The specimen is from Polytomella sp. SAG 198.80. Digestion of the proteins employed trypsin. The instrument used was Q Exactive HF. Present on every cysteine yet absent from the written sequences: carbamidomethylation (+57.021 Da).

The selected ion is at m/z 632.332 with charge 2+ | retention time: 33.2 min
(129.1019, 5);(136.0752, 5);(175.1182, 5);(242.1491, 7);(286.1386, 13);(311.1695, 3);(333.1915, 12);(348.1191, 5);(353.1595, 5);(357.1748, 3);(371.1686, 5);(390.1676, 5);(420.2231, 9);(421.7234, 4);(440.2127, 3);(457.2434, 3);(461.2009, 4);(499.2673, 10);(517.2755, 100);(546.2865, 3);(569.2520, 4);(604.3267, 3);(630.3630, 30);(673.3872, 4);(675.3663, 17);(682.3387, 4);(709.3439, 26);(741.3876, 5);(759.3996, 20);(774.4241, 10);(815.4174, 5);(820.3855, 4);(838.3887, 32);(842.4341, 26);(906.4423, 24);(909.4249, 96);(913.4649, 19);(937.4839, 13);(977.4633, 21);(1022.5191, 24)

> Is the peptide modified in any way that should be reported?
Modifications to report: none.

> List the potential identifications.
AGLLAEYELER (0.99)

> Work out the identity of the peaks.
136.08 → immonium Y
175.12 → y1
242.15 → b3
546.29 → y4
709.34 → y5
820.39 → y6-H2O
838.39 → y6
909.42 → y7
1022.52 → y8

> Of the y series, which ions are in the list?
y1, y4, y5, y6, y7 and y8.